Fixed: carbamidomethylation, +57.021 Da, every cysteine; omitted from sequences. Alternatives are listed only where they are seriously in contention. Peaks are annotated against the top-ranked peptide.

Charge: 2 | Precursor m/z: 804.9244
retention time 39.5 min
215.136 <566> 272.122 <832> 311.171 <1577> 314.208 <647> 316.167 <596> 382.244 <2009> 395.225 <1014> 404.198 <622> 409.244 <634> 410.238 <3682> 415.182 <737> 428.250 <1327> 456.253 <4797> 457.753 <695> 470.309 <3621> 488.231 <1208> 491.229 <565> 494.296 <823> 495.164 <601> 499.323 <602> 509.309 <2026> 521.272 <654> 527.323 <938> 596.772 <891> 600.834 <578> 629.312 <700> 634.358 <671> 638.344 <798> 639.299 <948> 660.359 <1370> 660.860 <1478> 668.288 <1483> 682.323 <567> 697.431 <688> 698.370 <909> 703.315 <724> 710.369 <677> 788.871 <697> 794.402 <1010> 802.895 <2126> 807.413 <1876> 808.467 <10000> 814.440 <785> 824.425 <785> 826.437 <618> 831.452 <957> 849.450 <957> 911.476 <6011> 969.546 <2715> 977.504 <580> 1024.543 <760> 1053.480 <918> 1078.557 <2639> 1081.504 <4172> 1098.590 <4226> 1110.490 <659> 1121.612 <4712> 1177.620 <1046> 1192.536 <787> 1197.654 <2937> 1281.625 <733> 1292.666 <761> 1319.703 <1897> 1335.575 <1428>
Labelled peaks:
y4: 456.253
y7: 814.440
y8: 911.476
y9: 1024.543
y10: 1121.612
y12: 1319.703
y12^2+: 660.359
b5: 488.231
b7: 698.370
b3-H2O: 272.122
internal PTPI: 409.244
y12^2+ isotope: 660.860
What it could be:
1. STTPTPIPNLMPPSR [90%]
PTMs: none
Theoretical neutral mass: 1607.8341 Da
Mass error: +0.1 ppm
Intensity explained: 25%
Protein: Coiled-coil domain-containing protein SCD2 (SCD2, Q8RWD5)
Position in protein: 159-173
Species: Arabidopsis thaliana
Neutral mass: 1607.834 Da
Order not fixed by the main ion series: S1-T3, P4-T5, N9-M11, P12-R15

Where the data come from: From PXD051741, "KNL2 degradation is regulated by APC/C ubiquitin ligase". Sample source (organism): Arabidopsis thaliana. Sample details: extract: IgG bead affinity purification, in-gel tryptic digest. Proteolysis: trypsin. These spectra were measured on maXis.